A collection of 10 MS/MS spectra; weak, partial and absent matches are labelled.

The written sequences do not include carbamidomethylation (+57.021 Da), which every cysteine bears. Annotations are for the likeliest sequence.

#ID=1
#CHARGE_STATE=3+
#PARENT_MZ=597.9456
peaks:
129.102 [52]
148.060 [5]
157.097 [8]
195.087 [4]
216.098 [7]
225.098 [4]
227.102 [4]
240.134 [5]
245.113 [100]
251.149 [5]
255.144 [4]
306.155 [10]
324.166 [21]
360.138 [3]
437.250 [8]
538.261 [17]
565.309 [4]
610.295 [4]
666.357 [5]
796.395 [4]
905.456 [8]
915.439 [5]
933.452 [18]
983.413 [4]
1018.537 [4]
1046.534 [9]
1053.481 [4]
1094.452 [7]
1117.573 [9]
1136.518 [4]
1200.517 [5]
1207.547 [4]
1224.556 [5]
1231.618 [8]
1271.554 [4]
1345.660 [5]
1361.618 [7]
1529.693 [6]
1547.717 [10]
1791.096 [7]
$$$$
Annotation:
148.060 → y1
216.098 → int QS
225.098 → int SH
227.102 → y2-H2O
245.113 → y2
251.149 → int HL
306.155 → b3-H2O
324.166 → b3
360.138 → y3
437.250 → b4
565.309 → b5
796.395 → b8
905.456 → a9
915.439 → b9-H2O
933.452 → b9
1018.537 → a10
1046.534 → b10
1117.573 → b11
1231.618 → b12
1345.660 → b13
1529.693 → b15-H2O
1547.717 → b15
Best match: VSHLQSGSHLANNSDPE (confident, 99%)
Precursor error: -1.9 ppm; Bonds covered: 12 of 16; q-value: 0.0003; Protein: Protein transport protein Sec16A (SEC16A, O15027); Protein's organism: Homo sapiens; Order taken from the database: V1-H3, S6-S8

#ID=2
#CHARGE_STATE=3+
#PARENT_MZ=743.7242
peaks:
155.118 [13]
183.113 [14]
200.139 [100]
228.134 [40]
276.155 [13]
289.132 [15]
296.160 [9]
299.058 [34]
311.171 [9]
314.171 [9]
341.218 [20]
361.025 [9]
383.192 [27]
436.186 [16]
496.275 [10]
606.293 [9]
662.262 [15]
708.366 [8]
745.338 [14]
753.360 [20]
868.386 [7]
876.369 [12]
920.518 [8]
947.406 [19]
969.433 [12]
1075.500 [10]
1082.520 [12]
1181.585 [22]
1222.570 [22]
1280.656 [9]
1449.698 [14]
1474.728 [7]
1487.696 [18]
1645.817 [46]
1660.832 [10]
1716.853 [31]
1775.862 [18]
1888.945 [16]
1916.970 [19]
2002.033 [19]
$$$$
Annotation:
200.139 → a2
228.134 → b2
276.155 → y2
289.132 → int CK
341.218 → b3
436.186 → y3
606.293 → y5
753.360 → y6
868.386 → y7
969.433 → y8
1082.520 → y9
1181.585 → y10
1280.656 → y11
1474.728 → y13
1660.832 → y15
1775.862 → y16
1888.945 → y17
2002.033 → y18
Best match: NILLDSVGHVVLTDFGLCKE (confident, 99%)
Precursor error: -0.1 ppm; Bonds covered: 14 of 19; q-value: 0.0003; Protein: Serine/threonine-protein kinase Sgk3 (SGK3, Q96BR1); Protein's organism: Homo sapiens; Order taken from the database: N1-I2, S6-V7, G8-H9, G16-L17, K19-E20

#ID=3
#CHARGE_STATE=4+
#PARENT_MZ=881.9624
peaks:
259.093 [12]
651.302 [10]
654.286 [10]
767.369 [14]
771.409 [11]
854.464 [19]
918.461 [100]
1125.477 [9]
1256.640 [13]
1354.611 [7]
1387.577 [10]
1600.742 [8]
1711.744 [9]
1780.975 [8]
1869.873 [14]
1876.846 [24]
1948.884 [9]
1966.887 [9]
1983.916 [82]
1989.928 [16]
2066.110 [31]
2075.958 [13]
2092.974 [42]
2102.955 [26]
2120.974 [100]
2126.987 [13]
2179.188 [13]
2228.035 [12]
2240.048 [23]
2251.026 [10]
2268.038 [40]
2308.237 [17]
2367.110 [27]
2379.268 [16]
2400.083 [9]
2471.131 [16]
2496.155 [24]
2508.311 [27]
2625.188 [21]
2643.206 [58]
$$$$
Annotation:
651.302 → y5
854.464 → y8-CH4SO
918.461 → y8
1780.975 → b16
2066.110 → b19
2179.188 → b20
2308.237 → b21
2379.268 → b22
2508.311 → b23
Best match: VISKLYAVHQEGNKNVGLDIEAEVPAVKDM[Oxidation]LE (probable, 90%)
Precursor error: -0.8 ppm; Bonds covered: 8 of 31; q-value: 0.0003; Protein: T-complex protein 1 subunit theta (CCT8, P50990); Protein's organism: Homo sapiens; Order taken from the database: V1-V16, G17-D19, P25-V27, K28-E32

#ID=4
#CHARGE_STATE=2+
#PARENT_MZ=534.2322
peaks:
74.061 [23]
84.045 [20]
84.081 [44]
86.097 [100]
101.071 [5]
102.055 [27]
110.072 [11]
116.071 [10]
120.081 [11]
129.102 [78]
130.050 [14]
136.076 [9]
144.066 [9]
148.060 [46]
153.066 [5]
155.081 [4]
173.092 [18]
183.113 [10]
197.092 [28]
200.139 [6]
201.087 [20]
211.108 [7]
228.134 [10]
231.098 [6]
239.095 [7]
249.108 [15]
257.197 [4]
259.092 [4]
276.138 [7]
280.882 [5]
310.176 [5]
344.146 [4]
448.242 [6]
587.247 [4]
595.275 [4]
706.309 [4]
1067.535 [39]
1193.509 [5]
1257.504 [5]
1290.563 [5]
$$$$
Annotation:
74.061 → T immonium
84.045 → E-H2O immonium
84.081 → K-NH3 immonium
102.055 → E immonium
116.071 → a1
130.050 → y1-H2O
144.066 → b1
148.060 → y1
197.092 → b2-H2O
231.098 → y2-H2O
249.108 → y2
344.146 → b3
448.242 → y4
595.275 → y5
706.309 → y6-H2O
Best match: [Acetyl]-TAEEM[Oxidation]KATE (confident, 99%)
Precursor error: +0.9 ppm; Bonds covered: 6 of 8; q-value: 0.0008; Protein: Peptidyl-prolyl cis-trans isomerase FKBP4 (FKBP4, Q02790); Protein's organism: Homo sapiens; Order taken from the database: A2-E3, K6-A7

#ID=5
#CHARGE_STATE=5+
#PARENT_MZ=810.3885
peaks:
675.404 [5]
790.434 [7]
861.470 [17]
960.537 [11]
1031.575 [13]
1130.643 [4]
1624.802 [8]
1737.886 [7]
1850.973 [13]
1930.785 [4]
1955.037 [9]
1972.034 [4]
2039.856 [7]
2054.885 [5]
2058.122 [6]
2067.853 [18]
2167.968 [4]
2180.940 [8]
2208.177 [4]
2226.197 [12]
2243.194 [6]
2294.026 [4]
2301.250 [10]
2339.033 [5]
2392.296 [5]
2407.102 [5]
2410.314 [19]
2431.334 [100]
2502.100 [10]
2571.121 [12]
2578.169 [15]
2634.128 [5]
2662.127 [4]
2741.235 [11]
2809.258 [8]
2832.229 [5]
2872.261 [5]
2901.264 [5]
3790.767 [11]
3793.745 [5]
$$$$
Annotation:
675.404 → y6
790.434 → y7
861.470 → y8
960.537 → y9
1031.575 → y10
1130.643 → y11
1624.802 → y15
1737.886 → y16
1850.973 → y17
1930.785 → b15-NH3
2067.853 → b16-NH3
2180.940 → b17-NH3
2294.026 → b18-NH3
2407.102 → b19-NH3
2578.169 → b21-NH3
2741.235 → b22-NH3
2901.264 → b23-NH3
Best match: QKPDDAQYYCQRAYCHILLGNYCVAVADAKKSLE (probable, 90%)
Precursor error: -0.4 ppm; Bonds covered: 9 of 33; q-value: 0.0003; Protein: Protein SGT1 homolog (SUGT1, Q9Y2Z0); Protein's organism: Homo sapiens; Order taken from the database: Q1-I17, G20-C23, A29-E34

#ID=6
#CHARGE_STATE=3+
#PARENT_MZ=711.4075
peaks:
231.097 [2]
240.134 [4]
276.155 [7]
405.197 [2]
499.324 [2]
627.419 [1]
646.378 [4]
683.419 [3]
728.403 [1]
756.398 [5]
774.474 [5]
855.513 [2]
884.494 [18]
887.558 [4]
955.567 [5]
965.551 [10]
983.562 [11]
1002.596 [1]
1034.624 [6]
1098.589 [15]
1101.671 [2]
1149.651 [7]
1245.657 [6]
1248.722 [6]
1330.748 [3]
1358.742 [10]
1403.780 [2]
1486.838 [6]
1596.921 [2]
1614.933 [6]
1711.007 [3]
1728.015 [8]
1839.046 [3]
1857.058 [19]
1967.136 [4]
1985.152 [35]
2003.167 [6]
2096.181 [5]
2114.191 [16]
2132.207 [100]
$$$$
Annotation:
276.155 → y2
405.197 → y3
499.324 → int KKIE
646.378 → y5
728.403 → a7
756.398 → b7
774.474 → y6
855.513 → b15-H2O^2
884.494 → b8
887.558 → y7
955.567 → a9
965.551 → b9-H2O
983.562 → b9
1034.624 → y8
1098.589 → b10
1149.651 → y9
1245.657 → b11
1248.722 → y10
1330.748 → a12
1358.742 → b12
1486.838 → b13
1596.921 → b14-H2O
1614.933 → b14
1728.015 → b15
1839.046 → b16-H2O
1857.058 → b16
1967.136 → b17-H2O
1985.152 → b17
2132.207 → prec
Best match: [Acetyl]-AERKGTAKVDFLKKIEKE (confident, 99%)
Precursor error: +0.3 ppm; Bonds covered: 11 of 17; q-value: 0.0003; Protein: Leucine--tRNA ligase, cytoplasmic (LARS1, Q9P2J5); Protein's organism: Homo sapiens; Order taken from the database: A1-A7

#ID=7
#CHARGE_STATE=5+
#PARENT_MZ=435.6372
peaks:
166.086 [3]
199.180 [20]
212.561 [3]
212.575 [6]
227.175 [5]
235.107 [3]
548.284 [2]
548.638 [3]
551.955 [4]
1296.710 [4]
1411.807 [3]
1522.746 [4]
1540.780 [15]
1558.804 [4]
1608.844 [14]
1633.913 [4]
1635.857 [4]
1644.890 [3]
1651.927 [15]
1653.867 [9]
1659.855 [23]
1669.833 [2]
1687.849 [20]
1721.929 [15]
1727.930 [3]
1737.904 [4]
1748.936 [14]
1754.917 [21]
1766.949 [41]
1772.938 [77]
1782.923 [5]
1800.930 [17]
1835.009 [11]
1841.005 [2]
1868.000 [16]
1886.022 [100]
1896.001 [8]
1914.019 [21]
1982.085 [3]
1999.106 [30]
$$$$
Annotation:
199.180 → a2
227.175 → b2
1558.804 → y13-NH3
1633.913 → b14-H2O
1651.927 → b14
1748.936 → b15-H2O
1766.949 → b15
1800.930 → y15-H2O
1886.022 → a16
1896.001 → b16-H2O
1914.019 → b16
Best match: LLEKDRQNRLGAKEDFLE (possible, 60%)

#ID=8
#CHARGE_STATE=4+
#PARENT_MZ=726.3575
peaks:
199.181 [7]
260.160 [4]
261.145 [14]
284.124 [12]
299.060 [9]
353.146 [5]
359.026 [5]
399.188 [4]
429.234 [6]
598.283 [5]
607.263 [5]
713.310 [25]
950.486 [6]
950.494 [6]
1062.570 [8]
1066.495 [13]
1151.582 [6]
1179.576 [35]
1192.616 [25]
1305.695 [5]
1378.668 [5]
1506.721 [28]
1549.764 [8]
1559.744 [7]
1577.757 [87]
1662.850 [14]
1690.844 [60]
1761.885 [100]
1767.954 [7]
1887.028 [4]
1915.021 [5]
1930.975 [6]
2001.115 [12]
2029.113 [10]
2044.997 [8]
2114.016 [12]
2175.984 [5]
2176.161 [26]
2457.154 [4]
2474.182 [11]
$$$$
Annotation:
261.145 → y2
284.124 → int PAD
399.188 → int PTEA
429.234 → y4
598.283 → int PADSLN
1066.495 → b9
1151.582 → a10
1179.576 → b10
1506.721 → b13
1549.764 → a14
1559.744 → b14-H2O
1577.757 → b14
1662.850 → a15
1690.844 → b15
1761.885 → b16
2044.997 → b19
2114.016 → b20-H2O
2457.154 → b23-NH3
2474.182 → b23
Best match: AQAQQQHHHLPTEALAPADSLNDPAIE (probable, 90%)
Precursor error: +0.1 ppm; Bonds covered: 9 of 26; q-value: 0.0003; Protein: Host cell factor 1 (HCFC1, P51610); Protein's organism: Homo sapiens; Order taken from the database: A1-H9, P11-E13, P17-D19, S20-D23, P24-A25, I26-E27

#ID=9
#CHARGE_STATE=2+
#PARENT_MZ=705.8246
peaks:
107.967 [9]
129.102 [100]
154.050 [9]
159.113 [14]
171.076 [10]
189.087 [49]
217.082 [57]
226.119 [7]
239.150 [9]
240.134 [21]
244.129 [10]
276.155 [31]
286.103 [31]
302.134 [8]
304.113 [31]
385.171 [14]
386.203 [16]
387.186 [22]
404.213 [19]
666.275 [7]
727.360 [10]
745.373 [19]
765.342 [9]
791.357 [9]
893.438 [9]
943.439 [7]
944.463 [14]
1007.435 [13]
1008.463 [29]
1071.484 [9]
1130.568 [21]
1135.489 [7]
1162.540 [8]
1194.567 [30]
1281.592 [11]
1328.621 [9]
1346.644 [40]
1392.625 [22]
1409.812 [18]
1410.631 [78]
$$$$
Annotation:
189.087 → a2
217.082 → b2
244.129 → int DK
276.155 → y2
286.103 → b3-H2O
302.134 → int SVD
304.113 → b3
385.171 → b4-H2O
386.203 → y3-H2O
387.186 → y3-NH3
404.213 → y3
666.275 → y5
727.360 → b7-H2O
745.373 → b7
765.342 → y6
893.438 → y7
943.439 → b9-CH4SO
944.463 → y8-CH4SO
1007.435 → b9
1008.463 → y8
1130.568 → y10-CH4SO
1135.489 → b10
1194.567 → y10
1410.631 → prec
Best match: SESVDKVM[Oxidation]DQKE (confident, 99%)
Precursor error: +0.2 ppm; Bonds covered: 8 of 11; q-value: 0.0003; Protein: Heterogeneous nuclear ribonucleoprotein D0 (HNRNPD, Q14103); Protein's organism: Homo sapiens; Order taken from the database: S1-E2, M8-D9, K11-E12

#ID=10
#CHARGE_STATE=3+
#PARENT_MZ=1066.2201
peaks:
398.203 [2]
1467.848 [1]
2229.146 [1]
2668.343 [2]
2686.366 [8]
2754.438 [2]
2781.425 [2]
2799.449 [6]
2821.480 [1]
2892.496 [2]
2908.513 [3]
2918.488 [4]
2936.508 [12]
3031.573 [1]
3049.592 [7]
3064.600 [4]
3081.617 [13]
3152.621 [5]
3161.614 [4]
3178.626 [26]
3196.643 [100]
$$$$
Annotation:
398.203 → y3
1467.848 → b13
2229.146 → b20
2668.343 → b25-H2O
2686.366 → b25
2781.425 → b26-H2O
2799.449 → b26
2908.513 → a27
2918.488 → b27-H2O
2936.508 → b27
3031.573 → b28-H2O
3049.592 → b28
3064.600 → y28-NH3
3081.617 → y28
3196.643 → prec
Best match: DGGIIRRTKRKGEGYSNPNEGATVEIHLE (probable, 90%)
Precursor error: -0.0 ppm; Bonds covered: 7 of 28; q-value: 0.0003; Protein: Peptidyl-prolyl cis-trans isomerase FKBP5 (FKBP5, Q13451); Protein's organism: Homo sapiens; Order taken from the database: G2-E13, G14-E20, G21-E25

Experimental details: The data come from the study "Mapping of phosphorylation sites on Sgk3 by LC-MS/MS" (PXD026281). In terms of species, the sample is from Homo sapiens. The study maps phosphorylation sites on recombinant human Sgk3 kinase purified from two expression hosts, insect Sf9 cells and human HEK 293T cells, to check stimulation loop, turn motif and hydrophobic motif phosphorylation. Each purified protein was digested with GluC and analysed by LC-MS/MS. Protease for the digest: Glu-C. Spectra were acquired on Q Exactive. Fragment m/z values are singly charged equivalents where a charge could be assigned, and as recorded otherwise.